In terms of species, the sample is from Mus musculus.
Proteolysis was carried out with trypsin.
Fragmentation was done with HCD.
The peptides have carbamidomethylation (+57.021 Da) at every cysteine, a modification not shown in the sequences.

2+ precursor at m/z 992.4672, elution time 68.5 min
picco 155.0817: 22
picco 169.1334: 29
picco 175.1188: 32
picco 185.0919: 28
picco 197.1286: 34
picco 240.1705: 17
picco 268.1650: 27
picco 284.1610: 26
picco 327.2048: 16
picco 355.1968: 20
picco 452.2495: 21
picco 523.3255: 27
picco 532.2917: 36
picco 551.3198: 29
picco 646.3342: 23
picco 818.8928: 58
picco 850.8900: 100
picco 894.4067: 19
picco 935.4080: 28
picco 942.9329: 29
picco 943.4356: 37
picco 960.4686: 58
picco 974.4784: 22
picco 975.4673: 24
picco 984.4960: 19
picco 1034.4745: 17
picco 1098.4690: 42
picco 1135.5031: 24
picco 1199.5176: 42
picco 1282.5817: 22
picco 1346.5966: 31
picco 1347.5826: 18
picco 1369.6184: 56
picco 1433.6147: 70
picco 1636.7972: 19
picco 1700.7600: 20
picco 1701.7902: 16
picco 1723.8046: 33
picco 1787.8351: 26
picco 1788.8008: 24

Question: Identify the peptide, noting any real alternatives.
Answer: VPSPGISFTYCENPM(+15.99)IR, confident

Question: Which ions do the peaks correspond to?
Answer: {"int PG": 155.08, "a2": 169.13, "y1": 175.12, "int PS": 185.09, "b2": 197.13, "int PGI": 268.17, "b3": 284.16, "int SPGI": 355.20, "int PSPGI": 452.25, "a6": 523.33, "y4": 532.29, "b6": 551.32, "y5": 646.33, "y14-CH4SO^2": 818.89, "y14^2": 850.89, "y15^2": 894.41, "y7": 935.41, "y16^2": 942.93, "y16^2 isotope": 943.44, "precursor-CH4SO^2": 960.47, "y8-CH4SO": 1034.47, "y8": 1098.47, "y9": 1199.52, "y10-CH4SO": 1282.58, "y10": 1346.60, "y11-CH4SO": 1369.62, "y11": 1433.61, "y15-CH4SO": 1723.80}

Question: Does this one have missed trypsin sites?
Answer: Zero.